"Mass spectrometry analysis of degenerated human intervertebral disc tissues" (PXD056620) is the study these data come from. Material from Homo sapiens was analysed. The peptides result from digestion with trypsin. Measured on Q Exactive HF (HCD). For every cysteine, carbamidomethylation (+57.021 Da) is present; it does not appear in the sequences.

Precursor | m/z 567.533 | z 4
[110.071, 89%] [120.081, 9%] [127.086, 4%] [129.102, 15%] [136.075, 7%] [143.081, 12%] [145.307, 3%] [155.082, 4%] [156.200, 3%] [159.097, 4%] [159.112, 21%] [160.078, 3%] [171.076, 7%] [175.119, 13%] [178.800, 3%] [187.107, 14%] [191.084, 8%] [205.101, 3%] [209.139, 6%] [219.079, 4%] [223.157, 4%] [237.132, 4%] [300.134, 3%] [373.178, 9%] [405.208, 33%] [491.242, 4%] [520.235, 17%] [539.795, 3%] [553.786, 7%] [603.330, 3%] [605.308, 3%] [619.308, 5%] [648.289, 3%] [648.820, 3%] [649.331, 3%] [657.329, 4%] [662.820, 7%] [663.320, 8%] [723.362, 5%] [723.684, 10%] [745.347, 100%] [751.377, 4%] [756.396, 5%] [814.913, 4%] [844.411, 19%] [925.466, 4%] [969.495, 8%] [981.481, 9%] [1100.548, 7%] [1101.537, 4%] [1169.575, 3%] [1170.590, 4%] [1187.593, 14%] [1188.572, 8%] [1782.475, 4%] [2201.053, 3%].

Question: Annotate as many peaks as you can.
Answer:
175.119 → y1
405.208 → y3
520.235 → y4
648.289 → y5
745.347 → y6
373.178 → y6^2
844.411 → y7
981.481 → y8
491.242 → y8^2
814.913 → y14^2
723.362 → y19^3
187.107 → b2
663.320 → y11-17^2
300.134 → b3-18
159.112 → a2
191.084 → int. SM-28
219.079 → int. SM
110.071 → immonium H
120.081 → immonium F
136.075 → immonium Y

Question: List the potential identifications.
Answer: VSMTGYKGTFTLHVPQDTER (confidence 99%)

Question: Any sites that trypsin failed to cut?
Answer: Yes: after K7 (1 in all).

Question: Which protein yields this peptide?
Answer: Cartilage intermediate layer protein 1 (CILP, O75339), residues 517 to 536.

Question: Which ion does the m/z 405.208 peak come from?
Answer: For m/z 405.208, the assignment is y3: the last 3 residues (TER), charge 1+.